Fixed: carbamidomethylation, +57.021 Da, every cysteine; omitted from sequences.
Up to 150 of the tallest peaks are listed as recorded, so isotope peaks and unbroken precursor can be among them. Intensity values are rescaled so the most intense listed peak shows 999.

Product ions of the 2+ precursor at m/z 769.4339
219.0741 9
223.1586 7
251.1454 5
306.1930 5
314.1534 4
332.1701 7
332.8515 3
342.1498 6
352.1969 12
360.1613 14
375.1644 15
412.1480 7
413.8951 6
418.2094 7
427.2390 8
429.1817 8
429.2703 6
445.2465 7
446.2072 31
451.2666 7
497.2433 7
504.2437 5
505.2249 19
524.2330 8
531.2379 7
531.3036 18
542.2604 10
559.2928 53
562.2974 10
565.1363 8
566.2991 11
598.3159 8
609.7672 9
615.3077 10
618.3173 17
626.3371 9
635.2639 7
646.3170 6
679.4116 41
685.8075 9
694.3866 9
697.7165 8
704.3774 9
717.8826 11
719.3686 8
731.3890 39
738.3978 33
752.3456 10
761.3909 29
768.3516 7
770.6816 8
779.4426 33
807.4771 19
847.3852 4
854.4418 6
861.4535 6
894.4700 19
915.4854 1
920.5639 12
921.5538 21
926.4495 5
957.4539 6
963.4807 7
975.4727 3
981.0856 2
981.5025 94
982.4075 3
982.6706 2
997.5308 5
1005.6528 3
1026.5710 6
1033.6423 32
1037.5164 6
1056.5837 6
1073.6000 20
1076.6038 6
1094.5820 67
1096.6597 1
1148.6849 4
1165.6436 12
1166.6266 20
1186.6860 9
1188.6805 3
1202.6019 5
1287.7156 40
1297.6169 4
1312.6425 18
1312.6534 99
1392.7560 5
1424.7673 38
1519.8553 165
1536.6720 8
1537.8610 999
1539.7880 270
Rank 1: LHTIK[+86.0368]QIIDQDK, probability 0.40
Neutral mass: 1536.853 Da
What each peak is: 223.1586 = a2 | 251.1454 = b2 | 352.1969 = b3 | 505.2249 = y4 | 618.3173 = y5 | 679.4116 = b5 | 704.3774 = y11-NH3^2+ | 731.3890 = y6 | 807.4771 = b6 | 920.5639 = b7 | 1033.6423 = b8 | 1073.6000 = y8 | 1148.6849 = b9 | 1186.6860 = y9 | 1287.7156 = y10 | 1424.7673 = y11 | 1537.8610 = p

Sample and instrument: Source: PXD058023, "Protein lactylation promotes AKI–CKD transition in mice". Derived from Mus musculus. Sample details: material: kidney. Proteins were cut into peptides with trypsin. The mass spectrometer was timsTOF Pro. Fragments with a clear isotope pattern were recalculated as singly charged ions.